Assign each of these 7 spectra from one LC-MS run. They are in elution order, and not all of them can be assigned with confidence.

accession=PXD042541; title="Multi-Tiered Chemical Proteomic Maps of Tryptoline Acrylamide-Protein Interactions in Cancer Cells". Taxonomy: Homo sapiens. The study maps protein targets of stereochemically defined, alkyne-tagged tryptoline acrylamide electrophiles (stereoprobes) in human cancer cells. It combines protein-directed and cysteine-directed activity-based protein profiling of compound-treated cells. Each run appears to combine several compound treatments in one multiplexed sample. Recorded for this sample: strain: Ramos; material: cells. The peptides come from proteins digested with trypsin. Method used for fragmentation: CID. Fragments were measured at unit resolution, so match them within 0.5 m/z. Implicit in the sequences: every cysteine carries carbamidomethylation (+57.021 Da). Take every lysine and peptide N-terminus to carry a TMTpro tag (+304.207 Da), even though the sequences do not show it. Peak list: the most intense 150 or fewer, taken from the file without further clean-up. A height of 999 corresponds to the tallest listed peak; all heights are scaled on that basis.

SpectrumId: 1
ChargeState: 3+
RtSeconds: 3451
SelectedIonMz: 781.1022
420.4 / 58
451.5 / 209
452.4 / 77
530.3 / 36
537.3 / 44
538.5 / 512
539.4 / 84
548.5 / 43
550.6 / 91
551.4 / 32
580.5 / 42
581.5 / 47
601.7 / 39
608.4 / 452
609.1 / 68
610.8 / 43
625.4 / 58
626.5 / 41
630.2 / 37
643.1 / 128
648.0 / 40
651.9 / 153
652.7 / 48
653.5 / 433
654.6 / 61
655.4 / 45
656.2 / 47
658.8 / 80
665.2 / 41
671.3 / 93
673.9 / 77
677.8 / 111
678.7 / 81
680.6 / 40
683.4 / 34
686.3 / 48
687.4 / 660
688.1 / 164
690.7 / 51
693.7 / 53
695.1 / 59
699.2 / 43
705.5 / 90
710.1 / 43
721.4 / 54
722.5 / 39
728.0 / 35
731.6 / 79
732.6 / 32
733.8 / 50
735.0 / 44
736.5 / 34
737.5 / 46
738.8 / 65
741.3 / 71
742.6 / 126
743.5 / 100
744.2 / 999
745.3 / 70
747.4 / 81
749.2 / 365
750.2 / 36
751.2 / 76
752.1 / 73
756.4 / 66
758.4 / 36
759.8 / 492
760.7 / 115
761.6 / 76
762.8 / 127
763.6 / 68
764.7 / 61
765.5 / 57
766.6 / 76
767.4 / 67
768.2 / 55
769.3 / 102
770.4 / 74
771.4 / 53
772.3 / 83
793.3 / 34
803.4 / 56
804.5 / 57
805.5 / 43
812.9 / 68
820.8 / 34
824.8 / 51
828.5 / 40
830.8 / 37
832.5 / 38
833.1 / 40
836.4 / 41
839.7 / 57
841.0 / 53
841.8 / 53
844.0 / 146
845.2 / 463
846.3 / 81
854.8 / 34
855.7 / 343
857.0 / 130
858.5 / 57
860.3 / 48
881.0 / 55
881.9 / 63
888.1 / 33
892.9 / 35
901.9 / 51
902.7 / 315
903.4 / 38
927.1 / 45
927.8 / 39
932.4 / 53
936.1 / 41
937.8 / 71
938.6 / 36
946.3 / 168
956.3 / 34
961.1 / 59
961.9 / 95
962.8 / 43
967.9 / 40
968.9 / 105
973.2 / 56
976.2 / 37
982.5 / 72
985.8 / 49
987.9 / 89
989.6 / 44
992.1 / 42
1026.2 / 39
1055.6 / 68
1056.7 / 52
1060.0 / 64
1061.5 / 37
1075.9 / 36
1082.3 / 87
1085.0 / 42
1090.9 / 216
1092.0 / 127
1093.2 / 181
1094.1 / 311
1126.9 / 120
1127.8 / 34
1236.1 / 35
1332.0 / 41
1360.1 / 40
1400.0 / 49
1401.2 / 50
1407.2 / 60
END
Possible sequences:
1. DKFTDSAIAMN(+0.98)SK | 98%
Monoisotopic mass: 2340.2817 Da; Bonds covered: 8 of 12; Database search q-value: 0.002
Assignments: 451.5 (y1) | 538.5 (y2) | 653.5 (y3) | 855.7 (y5) | 961.9 (y12^2) | 420.4 (b1) | 608.4 (b5^2) | 651.9 (b6^2) | 687.4 (b7^2) | 744.2 (b8^2) | 845.2 (b10^2) | 902.7 (b11^2) | 946.3 (b12^2) | 643.1 (b6-H2O^2) | 452.4 (y1 M+1) | 539.4 (y2 M+1) | 654.6 (y3 M+1)

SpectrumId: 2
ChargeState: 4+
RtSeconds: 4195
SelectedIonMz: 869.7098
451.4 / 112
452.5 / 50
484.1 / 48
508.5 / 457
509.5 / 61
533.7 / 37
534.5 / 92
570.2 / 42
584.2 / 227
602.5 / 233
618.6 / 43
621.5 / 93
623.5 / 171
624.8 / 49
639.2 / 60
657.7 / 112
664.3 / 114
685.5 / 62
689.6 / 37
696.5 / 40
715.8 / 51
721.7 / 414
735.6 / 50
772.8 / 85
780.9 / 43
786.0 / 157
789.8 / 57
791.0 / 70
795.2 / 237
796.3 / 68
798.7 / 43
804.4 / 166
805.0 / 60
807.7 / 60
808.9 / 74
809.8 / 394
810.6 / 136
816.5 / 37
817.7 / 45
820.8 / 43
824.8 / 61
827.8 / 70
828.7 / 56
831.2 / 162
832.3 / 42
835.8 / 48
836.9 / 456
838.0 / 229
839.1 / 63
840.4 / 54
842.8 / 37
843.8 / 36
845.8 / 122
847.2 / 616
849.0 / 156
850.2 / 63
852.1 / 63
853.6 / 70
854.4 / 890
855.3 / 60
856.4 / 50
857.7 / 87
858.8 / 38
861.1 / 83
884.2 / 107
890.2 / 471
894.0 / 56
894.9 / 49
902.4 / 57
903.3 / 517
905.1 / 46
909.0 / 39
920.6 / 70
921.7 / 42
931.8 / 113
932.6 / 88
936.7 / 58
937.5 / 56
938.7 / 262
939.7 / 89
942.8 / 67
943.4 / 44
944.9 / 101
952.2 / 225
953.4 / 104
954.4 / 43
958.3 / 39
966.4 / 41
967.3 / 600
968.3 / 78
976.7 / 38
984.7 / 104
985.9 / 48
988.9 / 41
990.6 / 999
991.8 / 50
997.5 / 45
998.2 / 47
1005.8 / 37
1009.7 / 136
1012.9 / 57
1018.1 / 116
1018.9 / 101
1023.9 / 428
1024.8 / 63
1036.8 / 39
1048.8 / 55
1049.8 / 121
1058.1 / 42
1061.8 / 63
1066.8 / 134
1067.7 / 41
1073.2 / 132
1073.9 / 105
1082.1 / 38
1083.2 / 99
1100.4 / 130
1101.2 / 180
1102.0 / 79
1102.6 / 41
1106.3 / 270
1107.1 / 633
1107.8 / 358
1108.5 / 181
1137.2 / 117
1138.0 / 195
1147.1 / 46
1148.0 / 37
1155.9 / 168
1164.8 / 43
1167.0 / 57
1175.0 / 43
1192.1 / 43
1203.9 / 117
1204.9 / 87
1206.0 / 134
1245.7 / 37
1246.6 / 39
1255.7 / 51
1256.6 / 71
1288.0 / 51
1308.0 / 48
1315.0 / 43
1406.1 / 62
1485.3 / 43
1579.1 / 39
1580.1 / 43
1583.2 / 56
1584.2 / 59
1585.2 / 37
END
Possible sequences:
1. KTQTVCN(+0.98)FTDGALVQHQEWDGK | 85%
2. KTQ(+0.98)TVCNFTDGALVQHQEWDGK | 10%
The doubt is over which residue is modified.
Monoisotopic mass: 3474.8023 Da; Bonds covered: 17 of 21; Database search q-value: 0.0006
Assignments for the first candidate: 451.4 (y1) | 508.5 (y2) | 623.5 (y3) | 809.8 (y4) | 938.7 (y5) | 1066.8 (y6) | 1203.9 (y7) | 602.5 (y7^2) | 772.8 (y10^2) | 836.9 (y12^2) | 944.9 (y14^2) | 1018.1 (y15^2) | 1155.9 (y17^2) | 1167.0 (b5) | 584.2 (b5^2) | 664.3 (b6^2) | 721.7 (b7^2) | 795.2 (b8^2) | 845.8 (b9^2) | 903.3 (b10^2) | 931.8 (b11^2) | 967.3 (b12^2) | 1023.9 (b13^2) | 1073.2 (b14^2) | 1137.2 (b15^2) | 1206.0 (b16^2) | 847.2 (b17^3) | 890.2 (b18^3) | 952.2 (b19^3) | 990.6 (b20^3) | 1049.8 (b4-H2O) | 509.5 (y2 M+1) | 939.7 (y5 M+1) | 1204.9 (y7 M+1)

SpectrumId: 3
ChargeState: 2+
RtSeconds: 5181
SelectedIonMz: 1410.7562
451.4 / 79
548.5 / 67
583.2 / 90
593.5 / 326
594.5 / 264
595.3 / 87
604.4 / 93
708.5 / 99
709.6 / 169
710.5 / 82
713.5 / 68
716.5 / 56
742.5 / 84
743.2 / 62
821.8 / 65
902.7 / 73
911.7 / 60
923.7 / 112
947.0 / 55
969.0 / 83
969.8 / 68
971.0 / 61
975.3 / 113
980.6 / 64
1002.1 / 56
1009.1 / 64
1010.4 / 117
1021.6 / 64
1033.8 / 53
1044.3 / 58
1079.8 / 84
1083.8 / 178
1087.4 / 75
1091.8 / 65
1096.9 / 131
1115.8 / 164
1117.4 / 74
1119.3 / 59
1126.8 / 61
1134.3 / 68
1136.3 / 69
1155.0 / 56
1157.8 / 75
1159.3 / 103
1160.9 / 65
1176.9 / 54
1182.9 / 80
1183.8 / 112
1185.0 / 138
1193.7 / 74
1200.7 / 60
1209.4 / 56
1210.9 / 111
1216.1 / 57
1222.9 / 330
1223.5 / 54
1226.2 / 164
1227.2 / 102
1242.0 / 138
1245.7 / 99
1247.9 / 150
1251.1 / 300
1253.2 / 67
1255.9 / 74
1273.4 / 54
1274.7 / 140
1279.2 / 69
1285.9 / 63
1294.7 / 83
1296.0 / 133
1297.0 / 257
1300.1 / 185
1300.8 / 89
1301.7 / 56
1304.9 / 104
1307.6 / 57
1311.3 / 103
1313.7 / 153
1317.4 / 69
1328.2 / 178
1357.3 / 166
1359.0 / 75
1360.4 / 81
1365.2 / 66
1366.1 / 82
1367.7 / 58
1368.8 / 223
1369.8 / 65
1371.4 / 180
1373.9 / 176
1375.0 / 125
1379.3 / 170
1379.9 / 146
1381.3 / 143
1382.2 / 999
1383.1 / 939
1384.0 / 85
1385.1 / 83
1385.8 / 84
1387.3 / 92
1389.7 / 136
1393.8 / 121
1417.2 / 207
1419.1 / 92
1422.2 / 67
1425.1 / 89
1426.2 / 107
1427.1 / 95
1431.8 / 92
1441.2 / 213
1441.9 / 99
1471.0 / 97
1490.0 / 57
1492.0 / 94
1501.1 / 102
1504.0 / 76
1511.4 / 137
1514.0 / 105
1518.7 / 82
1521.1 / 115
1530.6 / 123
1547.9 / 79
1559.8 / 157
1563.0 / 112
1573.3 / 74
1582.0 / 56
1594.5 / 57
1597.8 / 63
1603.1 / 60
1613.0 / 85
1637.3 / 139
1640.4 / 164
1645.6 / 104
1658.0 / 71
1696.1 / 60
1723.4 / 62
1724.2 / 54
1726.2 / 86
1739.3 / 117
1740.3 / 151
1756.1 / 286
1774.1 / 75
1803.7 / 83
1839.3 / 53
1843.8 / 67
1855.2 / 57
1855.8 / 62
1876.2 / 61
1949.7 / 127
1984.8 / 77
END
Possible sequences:
1. LGEHNIDVLEGNEQFIN(+0.98)AAK | 80%
Assignments: 451.4 (y1) | 593.5 (y3) | 708.5 (y4) | 821.8 (y5) | 1096.9 (y7) | 604.4 (b3) | 1083.8 (b7) | 1182.9 (b8) | 1296.0 (b9) | 1425.1 (b10) | 1079.8 (y7-NH3) | 713.5 (a4)

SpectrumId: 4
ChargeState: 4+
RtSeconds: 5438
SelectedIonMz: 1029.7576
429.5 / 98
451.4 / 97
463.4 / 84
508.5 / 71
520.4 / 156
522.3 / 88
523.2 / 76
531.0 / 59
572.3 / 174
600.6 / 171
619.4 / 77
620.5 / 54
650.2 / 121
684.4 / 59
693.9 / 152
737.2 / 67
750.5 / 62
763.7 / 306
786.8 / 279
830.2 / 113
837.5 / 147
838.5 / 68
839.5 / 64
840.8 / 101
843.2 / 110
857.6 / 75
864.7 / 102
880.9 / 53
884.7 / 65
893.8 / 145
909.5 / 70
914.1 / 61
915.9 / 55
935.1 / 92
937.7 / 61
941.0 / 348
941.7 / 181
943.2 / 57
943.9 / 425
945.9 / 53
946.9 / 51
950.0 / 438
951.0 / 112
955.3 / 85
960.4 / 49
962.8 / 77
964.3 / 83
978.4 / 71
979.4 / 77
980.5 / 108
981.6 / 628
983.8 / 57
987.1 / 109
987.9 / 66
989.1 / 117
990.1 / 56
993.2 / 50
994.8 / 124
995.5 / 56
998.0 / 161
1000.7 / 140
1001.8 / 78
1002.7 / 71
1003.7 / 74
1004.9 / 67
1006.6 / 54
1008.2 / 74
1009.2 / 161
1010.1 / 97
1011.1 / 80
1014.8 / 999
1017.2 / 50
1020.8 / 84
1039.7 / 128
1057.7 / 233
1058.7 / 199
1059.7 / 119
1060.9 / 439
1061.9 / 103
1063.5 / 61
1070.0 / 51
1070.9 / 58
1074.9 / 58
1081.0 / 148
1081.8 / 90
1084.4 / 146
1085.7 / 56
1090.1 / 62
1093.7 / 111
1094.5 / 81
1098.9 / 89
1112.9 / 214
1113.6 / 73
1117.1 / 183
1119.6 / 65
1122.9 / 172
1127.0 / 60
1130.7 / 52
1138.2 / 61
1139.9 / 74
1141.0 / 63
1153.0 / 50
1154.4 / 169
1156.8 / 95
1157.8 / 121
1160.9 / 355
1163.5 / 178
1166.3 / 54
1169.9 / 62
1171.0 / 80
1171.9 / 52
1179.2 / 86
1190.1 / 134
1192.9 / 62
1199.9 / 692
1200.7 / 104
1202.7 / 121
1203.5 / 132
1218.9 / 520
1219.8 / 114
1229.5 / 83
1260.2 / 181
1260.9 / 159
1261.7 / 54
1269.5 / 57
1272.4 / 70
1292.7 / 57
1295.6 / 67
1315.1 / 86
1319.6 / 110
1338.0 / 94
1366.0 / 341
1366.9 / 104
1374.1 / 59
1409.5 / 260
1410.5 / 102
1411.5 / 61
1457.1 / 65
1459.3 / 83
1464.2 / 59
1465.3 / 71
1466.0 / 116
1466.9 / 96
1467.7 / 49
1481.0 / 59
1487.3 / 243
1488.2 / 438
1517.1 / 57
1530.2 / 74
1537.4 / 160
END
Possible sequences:
1. GTHTGVWVGVSGSETSEALSRDPETLVGYSMVGCQR as its M+2 isotope | 85%
Monoisotopic mass: 4112.9856 Da; Bonds covered: 12 of 35; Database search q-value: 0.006
Assignments: 520.4 (y4) | 619.4 (y5) | 837.5 (y7) | 1000.7 (y8) | 1057.7 (y9) | 1156.8 (y10) | 857.6 (b6) | 429.5 (b6^2) | 572.3 (b8^2) | 1199.9 (b9) | 650.2 (b10^2) | 830.2 (b14^2) | 1081.0 (b19^2) | 463.4 (y3 or b2) | 600.6 (b3 or b9^2) | 838.5 (y7 M+1) | 1001.8 (y8 M+1) | 1058.7 (y9 M+1) | 1200.7 (b9 M+1)

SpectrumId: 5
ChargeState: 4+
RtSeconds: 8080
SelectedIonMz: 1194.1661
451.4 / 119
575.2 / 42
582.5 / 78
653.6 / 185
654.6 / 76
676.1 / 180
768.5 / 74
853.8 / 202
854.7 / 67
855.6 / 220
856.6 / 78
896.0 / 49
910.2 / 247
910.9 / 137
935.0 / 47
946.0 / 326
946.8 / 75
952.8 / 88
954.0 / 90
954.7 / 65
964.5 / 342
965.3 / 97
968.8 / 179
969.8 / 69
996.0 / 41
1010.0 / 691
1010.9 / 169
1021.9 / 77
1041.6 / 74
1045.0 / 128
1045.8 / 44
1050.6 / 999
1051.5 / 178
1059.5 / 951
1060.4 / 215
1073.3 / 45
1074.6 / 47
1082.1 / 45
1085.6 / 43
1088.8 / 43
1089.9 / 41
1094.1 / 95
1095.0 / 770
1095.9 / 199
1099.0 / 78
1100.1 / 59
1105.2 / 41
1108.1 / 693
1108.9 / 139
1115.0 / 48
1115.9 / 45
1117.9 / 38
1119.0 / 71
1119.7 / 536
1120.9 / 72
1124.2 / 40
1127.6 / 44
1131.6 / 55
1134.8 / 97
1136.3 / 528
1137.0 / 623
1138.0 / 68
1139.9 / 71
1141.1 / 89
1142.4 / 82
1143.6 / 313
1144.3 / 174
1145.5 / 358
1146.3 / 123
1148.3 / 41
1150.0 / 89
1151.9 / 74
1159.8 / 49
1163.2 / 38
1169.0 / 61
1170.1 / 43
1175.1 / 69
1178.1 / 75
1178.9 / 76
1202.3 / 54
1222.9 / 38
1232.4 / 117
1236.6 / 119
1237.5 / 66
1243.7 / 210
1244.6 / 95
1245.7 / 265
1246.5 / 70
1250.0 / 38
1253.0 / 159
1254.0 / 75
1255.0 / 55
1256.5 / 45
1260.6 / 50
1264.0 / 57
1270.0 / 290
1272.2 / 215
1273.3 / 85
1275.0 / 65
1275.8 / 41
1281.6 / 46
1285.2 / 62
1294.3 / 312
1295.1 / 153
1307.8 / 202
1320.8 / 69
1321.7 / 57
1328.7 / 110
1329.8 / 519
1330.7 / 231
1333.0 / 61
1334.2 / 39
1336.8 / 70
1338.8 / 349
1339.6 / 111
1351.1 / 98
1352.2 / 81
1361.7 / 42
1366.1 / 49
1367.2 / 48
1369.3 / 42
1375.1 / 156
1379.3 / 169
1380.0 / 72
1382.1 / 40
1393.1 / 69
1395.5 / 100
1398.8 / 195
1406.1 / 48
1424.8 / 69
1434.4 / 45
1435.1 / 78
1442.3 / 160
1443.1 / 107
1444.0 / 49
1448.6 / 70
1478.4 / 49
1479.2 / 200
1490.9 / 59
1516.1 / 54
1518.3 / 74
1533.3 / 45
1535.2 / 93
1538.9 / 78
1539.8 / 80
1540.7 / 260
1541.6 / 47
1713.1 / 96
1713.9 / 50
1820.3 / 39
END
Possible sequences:
1. Q(+0.98)SKPVTTPEEIAQVATISANGDKEIGNIISDAMK | 55%
2. QSKPVTTPEEIAQ(+0.98)VATISANGDKEIGNIISDAMK | 10%
The doubt is over which residue is modified.
Assignments for the first candidate: 451.4 (y1) | 582.5 (y2) | 653.6 (y3) | 768.5 (y4) | 855.6 (y5) | 968.8 (y6) | 964.5 (y12^2) | 1328.7 (y20^2) | 1442.3 (y22^2) | 1050.6 (b4) | 910.9 (b11^2) | 946.0 (b12^2) | 1010.0 (b13^2) | 1059.5 (b14^2) | 1095.0 (b15^2) | 1145.5 (b16^2) | 1202.3 (b17^2) | 1245.7 (b18^2) | 1094.1 (b23^3) | 1137.0 (b24^3) | 1272.2 (b19-H2O^2) | 654.6 (y3 M+1) | 856.6 (y5 M+1) | 969.8 (y6 M+1) | 1051.5 (b4 M+1)

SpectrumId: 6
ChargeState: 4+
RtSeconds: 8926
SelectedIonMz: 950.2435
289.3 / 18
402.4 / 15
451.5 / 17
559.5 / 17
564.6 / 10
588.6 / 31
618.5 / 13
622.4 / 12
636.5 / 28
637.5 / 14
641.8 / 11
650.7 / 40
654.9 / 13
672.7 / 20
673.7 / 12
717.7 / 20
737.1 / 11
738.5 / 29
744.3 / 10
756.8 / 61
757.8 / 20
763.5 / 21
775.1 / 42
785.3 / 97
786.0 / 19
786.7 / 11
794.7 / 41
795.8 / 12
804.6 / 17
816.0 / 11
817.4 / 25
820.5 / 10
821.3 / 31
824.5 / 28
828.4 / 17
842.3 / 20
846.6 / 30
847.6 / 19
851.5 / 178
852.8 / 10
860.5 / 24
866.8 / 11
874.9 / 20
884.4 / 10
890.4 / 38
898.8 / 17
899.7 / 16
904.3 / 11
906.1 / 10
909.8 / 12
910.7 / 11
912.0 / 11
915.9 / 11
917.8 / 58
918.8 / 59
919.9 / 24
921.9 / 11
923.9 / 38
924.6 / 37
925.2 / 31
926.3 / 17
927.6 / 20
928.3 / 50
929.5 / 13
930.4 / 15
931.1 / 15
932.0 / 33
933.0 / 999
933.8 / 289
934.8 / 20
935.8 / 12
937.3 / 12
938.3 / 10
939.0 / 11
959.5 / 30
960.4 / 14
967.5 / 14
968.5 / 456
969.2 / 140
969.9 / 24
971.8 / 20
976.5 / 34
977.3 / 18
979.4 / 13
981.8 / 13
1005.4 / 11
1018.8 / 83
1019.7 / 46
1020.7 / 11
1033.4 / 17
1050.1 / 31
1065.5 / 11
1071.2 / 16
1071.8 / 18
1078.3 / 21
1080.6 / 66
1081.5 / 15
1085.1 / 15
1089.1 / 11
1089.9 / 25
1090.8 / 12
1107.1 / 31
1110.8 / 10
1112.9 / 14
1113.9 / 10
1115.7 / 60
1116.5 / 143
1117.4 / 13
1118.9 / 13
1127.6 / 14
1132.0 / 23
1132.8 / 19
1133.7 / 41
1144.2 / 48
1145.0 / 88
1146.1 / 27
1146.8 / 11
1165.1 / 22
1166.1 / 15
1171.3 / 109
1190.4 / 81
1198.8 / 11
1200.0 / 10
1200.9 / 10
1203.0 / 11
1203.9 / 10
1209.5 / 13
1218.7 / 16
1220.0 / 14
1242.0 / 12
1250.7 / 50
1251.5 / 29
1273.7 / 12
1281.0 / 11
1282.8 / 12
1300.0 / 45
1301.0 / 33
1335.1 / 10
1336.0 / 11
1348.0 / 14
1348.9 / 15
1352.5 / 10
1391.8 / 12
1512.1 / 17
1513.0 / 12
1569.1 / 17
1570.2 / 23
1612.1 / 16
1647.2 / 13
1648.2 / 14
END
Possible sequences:
1. KSDLFQEDLYPP(+15.99)TAGPDPALTAEEWLGGR | 45%
2. KSDLFQEDLYP(+15.99)PTAGPDPALTAEEWLGGR | 25%
The doubt is over which residue is modified.
Assignments for the first candidate: 588.6 (y5) | 846.6 (y7) | 917.8 (y8) | 1018.8 (y9) | 1132.0 (y10) | 1300.0 (y12) | 650.7 (y12^2) | 756.8 (y14^2) | 785.3 (y15^2) | 976.5 (y19^2) | 1115.7 (b14^2) | 847.6 (y7 M+1) | 1019.7 (y9 M+1) | 1132.8 (y10 M+1) | 1301.0 (y12 M+1)

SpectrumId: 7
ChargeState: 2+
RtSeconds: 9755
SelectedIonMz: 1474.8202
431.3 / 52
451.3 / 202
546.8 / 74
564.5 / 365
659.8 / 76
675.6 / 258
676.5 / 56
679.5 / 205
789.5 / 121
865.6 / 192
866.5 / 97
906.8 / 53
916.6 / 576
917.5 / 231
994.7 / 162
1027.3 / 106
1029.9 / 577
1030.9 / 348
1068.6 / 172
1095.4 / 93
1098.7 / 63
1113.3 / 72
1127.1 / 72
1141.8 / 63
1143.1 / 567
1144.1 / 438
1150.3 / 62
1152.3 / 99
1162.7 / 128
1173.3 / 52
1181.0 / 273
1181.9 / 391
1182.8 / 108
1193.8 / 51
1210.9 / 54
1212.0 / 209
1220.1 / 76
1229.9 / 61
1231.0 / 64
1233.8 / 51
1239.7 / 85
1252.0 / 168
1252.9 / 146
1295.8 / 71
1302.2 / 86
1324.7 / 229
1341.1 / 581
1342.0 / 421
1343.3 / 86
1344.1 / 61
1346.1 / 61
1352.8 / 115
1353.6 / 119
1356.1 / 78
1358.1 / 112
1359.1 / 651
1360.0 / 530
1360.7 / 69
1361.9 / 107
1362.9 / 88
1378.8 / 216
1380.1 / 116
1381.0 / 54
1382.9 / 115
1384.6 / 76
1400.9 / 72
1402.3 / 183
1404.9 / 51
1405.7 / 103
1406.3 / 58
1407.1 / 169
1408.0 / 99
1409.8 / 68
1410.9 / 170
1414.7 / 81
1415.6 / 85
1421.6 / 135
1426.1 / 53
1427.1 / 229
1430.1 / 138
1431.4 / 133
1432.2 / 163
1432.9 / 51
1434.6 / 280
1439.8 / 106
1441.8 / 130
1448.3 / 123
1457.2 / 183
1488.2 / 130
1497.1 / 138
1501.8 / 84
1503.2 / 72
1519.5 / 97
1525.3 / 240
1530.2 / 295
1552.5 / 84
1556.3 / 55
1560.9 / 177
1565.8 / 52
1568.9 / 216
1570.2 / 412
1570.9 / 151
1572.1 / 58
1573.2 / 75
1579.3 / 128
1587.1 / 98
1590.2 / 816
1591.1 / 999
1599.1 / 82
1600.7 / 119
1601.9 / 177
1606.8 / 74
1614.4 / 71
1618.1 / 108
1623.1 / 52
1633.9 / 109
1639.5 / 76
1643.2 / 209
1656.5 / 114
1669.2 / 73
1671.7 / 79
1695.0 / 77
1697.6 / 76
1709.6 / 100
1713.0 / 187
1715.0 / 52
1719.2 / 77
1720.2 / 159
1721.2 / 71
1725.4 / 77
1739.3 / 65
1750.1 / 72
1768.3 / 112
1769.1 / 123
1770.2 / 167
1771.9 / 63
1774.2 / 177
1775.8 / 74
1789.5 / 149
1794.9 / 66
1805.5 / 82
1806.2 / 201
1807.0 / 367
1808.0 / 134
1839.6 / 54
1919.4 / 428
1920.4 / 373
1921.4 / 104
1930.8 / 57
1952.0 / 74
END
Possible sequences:
1. QLELQILSEPIQAWEGEDIK as its M+1 isotope | 99%
Monoisotopic mass: 2946.6199 Da; Bonds covered: 13 of 19; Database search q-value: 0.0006
Assignments: 564.5 (y2) | 679.5 (y3) | 865.6 (y5) | 994.7 (y6) | 1181.0 (y7) | 1252.0 (y8) | 1380.1 (y9) | 1590.2 (y11) | 1719.2 (y12) | 1806.2 (y13) | 1919.4 (y14) | 675.6 (b3) | 916.6 (b5) | 1029.9 (b6) | 1143.1 (b7) | 1229.9 (b8) | 1359.1 (b9) | 1768.3 (b13) | 1233.8 (y8-H2O) | 1361.9 (y9-H2O) | 1573.2 (y11-NH3) | 1212.0 (b8-H2O) | 1341.1 (b9-H2O) | 1669.2 (a12) | 676.5 (b3 M+1) | 866.5 (y5 M+1) | 917.5 (b5 M+1) | 1030.9 (b6 M+1) | 1144.1 (b7 M+1) | 1252.9 (y8 M+1) | 1342.0 (b9-H2O M+1) | 1360.0 (b9 M+1) | 1362.9 (y9-H2O M+1) | 1381.0 (y9 M+1) | 1591.1 (y11 M+1) | 1769.1 (b13 M+1) | 1920.4 (y14 M+1)